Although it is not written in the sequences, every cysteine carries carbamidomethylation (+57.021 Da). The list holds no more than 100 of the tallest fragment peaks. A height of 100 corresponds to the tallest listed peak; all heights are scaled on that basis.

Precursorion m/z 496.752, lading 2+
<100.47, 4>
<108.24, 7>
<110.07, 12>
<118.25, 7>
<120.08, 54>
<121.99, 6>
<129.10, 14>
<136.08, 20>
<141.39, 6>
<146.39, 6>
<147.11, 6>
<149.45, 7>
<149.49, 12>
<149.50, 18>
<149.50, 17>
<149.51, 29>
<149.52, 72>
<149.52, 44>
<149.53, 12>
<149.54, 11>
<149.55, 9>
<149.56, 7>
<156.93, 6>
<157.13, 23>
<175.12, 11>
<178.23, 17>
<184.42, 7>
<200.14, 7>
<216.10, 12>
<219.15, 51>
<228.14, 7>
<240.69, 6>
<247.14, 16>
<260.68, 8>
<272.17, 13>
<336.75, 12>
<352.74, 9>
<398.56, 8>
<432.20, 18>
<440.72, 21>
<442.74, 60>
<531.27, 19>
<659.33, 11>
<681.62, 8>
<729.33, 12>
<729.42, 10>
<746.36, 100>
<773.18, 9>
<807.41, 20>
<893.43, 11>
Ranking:
  VFSQVCPR (confidence 0.99)
Share of listed intensity explained: 35%
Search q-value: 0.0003
Protein match: Rhoptry neck protein 2 (PBANKA_1315700, A0A509APP0)
Taxon: Plasmodium berghei
Measured neutral mass: 991.489 Da
Assigned peaks:
  746.36 y(6)
  120.08 immonium F
  219.15 a(2)
  531.27 y(4)
  432.20 y(3)
  247.14 b(2)
  272.17 y(2)
  729.33 y(6)-NH3
  659.33 y(5)
  893.43 y(7)
  175.12 y(1)

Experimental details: This one is from Plasmodium berghei ANKA. Experimental condition: strain: ANKA. Digestion enzyme: trypsin. Acquisition was done on Orbitrap Fusion Lumos.